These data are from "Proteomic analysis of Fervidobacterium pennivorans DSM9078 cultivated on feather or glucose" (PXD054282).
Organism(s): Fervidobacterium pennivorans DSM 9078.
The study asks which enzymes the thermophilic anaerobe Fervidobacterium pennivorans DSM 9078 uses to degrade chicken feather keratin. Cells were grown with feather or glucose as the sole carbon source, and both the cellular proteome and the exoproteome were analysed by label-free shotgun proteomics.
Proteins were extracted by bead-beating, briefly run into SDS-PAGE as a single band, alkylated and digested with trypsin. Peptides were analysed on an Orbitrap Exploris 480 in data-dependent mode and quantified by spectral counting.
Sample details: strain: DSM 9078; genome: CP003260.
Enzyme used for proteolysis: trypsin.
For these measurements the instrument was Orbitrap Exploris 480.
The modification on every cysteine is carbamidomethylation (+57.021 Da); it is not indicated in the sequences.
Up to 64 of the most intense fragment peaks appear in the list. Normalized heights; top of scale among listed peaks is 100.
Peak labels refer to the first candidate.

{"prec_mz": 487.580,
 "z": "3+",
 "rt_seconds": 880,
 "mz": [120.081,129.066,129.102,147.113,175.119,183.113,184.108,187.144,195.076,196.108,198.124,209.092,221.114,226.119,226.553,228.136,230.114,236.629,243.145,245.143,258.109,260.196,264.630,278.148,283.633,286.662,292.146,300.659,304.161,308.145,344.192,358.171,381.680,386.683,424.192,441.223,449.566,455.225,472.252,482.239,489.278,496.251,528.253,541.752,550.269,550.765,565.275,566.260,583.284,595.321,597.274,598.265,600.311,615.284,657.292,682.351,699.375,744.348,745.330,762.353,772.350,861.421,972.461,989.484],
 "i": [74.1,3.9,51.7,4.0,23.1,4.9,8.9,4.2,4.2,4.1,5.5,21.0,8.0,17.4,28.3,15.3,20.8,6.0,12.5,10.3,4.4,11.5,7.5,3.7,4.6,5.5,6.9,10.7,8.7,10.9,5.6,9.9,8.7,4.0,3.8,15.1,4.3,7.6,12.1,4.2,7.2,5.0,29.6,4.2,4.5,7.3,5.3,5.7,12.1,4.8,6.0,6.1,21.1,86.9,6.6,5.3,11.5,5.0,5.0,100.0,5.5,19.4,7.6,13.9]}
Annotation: 762.353 is y6 | 615.284 is y5 | 120.081 is F immonium | 528.253 is y4 | 175.119 is y1 | 600.311 is b5 | 230.114 is internal-TQ | 861.421 is y7 | 226.119 is b2-NH3 | 228.136 is internal-QV | 441.223 is y3 | 989.484 is y8 | 243.145 is b2 | 583.284 is b5-NH3 | 472.252 is b4 | 699.375 is b6 | 308.145 is y5++ | 300.659 is b5++ | 358.171 is internal-TQQ | 304.161 is y2 | 381.680 is y6++ | 221.114 is y3++ | 455.225 is b4-NH3 | 972.461 is y8-NH3 | 264.630 is y4++ | 550.765 is y9-NH3++ | 292.146 is b5-NH3++ | 236.629 is b4++ | 597.274 is y5-H2O | 344.192 is b3 | 682.351 is b6-NH3 | 745.330 is y6-NH3 | 744.348 is y6-H2O | 550.269 is y9-H2O++ | 449.566 is y11+++ | 424.192 is y3-NH3
Proposed peptide: NKTQQVFSSHER (confidence 99%)
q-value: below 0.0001
Source protein: Mismatch repair ATPase (MutS family) (Ferpe_0544, H9UAY9)
Measured neutral mass: 1459.718 Da
Order taken from the database: none